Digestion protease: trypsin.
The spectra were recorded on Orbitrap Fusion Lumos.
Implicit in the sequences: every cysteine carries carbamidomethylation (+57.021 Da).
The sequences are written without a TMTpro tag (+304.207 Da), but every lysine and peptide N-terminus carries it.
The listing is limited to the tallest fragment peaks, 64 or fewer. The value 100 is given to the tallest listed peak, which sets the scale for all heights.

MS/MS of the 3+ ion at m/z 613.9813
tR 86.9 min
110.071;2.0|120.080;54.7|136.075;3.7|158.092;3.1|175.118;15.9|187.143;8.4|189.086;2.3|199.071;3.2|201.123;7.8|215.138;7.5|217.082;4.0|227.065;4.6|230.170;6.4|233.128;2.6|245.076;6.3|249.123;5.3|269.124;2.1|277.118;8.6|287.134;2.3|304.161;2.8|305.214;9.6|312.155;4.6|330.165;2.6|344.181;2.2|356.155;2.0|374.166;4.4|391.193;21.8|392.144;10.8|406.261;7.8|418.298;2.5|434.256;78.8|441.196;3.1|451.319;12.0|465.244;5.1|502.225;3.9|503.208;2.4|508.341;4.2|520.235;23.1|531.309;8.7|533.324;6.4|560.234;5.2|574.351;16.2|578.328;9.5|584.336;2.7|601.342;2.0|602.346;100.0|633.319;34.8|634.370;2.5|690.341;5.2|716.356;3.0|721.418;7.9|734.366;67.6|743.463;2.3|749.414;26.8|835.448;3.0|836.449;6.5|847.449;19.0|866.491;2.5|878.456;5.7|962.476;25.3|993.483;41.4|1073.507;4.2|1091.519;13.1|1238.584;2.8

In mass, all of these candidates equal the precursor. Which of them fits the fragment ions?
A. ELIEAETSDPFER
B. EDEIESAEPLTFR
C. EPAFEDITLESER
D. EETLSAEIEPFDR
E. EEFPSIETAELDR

Best fit: C
Matched fragment ions of the b and y series: 3 for A, 2 for B, 16 for C, 2 for D and 2 for E.

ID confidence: confident
Marked peaks: 175.118 -> y1 +R, 304.161 -> y2 +E, 391.193 -> y3 +S, 520.235 -> y4 +E, 633.319 -> y5 +L, 734.366 -> y6 +T, 847.449 -> y7 +I, 962.476 -> y8 +D, 1091.519 -> y9 +E, 1238.584 -> y10 +F, 434.256 -> b1 +E, 531.309 -> b2 +P, 602.346 -> b3 +A, 749.414 -> b4 +F, 878.456 -> b5 +E, 993.483 -> b6 +D, 158.092 -> y1-17, 287.134 -> y2-17, 374.166 -> y3-17, 502.225 -> y4-18, 503.208 -> y4-17, 716.356 -> y6-18, 1073.507 -> y9-18, 584.336 -> b3-18, 406.261 -> a1, 574.351 -> a3, 721.418 -> a4, 187.143 -> int. IT-28, 189.086 -> int. ES-28, 199.071 -> int. ES-18, 215.138 -> int. IT, 217.082 -> int. ES, 227.065 -> int. ED-18, 245.076 -> int. ED, 249.123 -> int. FE-28, 277.118 -> int. FE, 312.155 -> int. DIT-18, 330.165 -> int. DIT, 344.181 -> int. TLE, 392.144 -> int. FED, 560.234 -> int. PAFED, 120.080 -> immonium F, 305.214 -> tag ion